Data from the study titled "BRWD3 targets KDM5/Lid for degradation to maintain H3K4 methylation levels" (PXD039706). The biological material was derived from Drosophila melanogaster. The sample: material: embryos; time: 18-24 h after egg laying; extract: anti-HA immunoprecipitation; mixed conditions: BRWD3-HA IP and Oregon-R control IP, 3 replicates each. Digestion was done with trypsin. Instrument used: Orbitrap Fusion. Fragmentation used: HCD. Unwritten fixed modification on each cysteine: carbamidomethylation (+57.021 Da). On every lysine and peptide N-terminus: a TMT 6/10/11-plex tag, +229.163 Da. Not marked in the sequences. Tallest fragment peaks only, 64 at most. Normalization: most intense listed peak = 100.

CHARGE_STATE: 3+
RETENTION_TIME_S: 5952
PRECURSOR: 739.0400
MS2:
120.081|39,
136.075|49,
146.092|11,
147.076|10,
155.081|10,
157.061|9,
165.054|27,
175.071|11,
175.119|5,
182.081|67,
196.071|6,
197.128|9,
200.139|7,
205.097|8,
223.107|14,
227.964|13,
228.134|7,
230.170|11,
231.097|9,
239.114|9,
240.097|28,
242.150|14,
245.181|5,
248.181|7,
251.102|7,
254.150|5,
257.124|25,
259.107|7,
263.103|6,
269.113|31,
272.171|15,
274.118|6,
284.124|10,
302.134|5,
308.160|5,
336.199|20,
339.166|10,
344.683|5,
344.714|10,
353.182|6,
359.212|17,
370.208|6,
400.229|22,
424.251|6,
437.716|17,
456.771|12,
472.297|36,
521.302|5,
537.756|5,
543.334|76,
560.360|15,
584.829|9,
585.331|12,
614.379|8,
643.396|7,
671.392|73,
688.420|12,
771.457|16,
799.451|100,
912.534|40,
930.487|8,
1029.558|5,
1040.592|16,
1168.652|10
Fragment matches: 182.08 [y1], 269.11 [y2], 359.21 [b1], 472.30 [b2], 543.33 [b3], 671.39 [b4], 799.45 [b5], 912.53 [b6], 1040.59 [b7], 1168.65 [b8], 251.10 [y2-H2O], 643.40 [a4], 771.46 [a5], 147.08 [int SS-CO], 157.06 [int SS-H2O], 175.07 [int SS], 200.14 [int QV-CO], 205.10 [int FG], 228.13 [int QV], 231.10 [int TE], 242.15 [int QI], 257.12 [int QQ], 284.12 [int ATE-H2O], 302.13 [int ATE], 370.21 [int QQI], 120.08 [immonium F], 136.08 [immonium Y], 230.17 [intact tag]
Top hit: ELAQQIQQVATEFGSSSY - secure, 99%
Modified residues: only the fixed ones | Elemental formula: C94[13C]4H152N23[15N]O34 | Precursor mass error: -1.2 ppm | Bonds covered: 10 of 17 | Observed mass: 2214.098 Da